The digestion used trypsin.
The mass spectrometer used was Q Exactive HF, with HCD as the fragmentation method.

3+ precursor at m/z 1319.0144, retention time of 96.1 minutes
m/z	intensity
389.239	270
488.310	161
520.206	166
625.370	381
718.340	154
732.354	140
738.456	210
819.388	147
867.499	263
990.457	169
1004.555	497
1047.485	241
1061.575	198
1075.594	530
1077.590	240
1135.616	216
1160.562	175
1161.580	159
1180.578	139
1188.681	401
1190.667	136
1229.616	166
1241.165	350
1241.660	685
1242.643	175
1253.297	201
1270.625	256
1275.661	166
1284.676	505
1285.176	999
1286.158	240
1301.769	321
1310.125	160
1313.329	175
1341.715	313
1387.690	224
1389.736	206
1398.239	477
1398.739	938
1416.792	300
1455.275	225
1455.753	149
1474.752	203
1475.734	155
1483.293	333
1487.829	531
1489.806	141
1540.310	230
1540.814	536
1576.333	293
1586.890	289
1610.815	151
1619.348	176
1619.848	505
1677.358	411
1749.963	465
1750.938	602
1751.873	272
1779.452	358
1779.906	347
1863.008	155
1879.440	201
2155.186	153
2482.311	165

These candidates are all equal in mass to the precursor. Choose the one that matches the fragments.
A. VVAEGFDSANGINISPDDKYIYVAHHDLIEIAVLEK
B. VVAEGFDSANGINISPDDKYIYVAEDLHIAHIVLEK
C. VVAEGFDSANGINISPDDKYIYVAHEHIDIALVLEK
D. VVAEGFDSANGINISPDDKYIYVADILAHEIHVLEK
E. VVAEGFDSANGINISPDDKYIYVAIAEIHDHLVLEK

D = VVAEGFDSANGINISPDDKYIYVADILAHEIHVLEK.

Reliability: confident, 99%
Peaks accounted for:
* 1285.18 = y22++ 13C
* 1398.74 = y24++ 13C
* 1241.66 = y21++ 13C
* 1540.81 = y27++ 13C
* 1487.83 = y13
* 1075.59 = y9
* 1619.85 = y29++ 13C
* 1284.68 = y22++
* 1004.56 = y8
* 1398.24 = y24++
* 1749.96 = y15
* 1188.68 = y10
* 625.37 = y5
* 1241.17 = y21++
* 1483.29 = y26++
* 1301.77 = y11
* 1416.79 = y12
* 1586.89 = y14
* 389.24 = y3
* 867.50 = y7
* 1047.49 = b11
* 1540.31 = y27++
* 1387.69 = b14
* 738.46 = y6
* 1389.74 = y24-NH3++
* 1619.35 = y29++
* 1313.33 = precursor-NH3+++
* 1160.56 = b12
* 990.46 = b10
* 1275.66 = y22-H2O++
* 488.31 = y4
* 718.34 = b7